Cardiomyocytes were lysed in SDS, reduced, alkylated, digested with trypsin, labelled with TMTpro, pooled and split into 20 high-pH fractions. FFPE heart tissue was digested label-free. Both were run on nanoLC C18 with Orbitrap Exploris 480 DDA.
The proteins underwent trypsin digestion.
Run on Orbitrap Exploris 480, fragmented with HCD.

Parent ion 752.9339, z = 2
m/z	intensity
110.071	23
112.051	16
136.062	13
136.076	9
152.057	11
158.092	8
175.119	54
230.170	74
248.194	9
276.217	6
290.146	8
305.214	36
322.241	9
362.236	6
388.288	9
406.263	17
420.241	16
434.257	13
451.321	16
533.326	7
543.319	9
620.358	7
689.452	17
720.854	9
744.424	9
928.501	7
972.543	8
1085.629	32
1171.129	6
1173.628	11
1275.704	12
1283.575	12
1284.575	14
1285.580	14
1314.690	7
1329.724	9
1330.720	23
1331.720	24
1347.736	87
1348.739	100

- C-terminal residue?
  R (arginine).

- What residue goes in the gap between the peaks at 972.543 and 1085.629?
  Subtraction gives 113.086, which matches the residue mass of leucine or isoleucine (L/I) (113.084).

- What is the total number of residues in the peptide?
  Peptide length = 7 residues.

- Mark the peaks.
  {"y1 +R": 175.119, "y2 +D": 290.146, "y5 +SYK(tmtpro)": 972.543, "y6 +L": 1085.629, "y6^2+": 543.319, "b1 +(tmtpro)-D": 420.241, "b2 +L": 533.326, "b3 +S": 620.358, "y1-NH3": 158.092, "y4-H2O^2+": 434.257, "precursor-NH3^2+": 744.424, "imm(Y)": 136.076, "tag ion": 305.214}

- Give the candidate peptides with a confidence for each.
  1. (tmtpro)-DLSYK(tmtpro)DR | 95%

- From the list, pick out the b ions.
  b1, b2 and b3.

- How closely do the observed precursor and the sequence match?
  Calculated m/z 752.9344 implies an error of -0.7 ppm.

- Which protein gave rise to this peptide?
  Four and a half LIM domains protein 2 (FHL2, Q14192), residues 53 to 59.

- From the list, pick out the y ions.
  y1, y2, y5 and y6.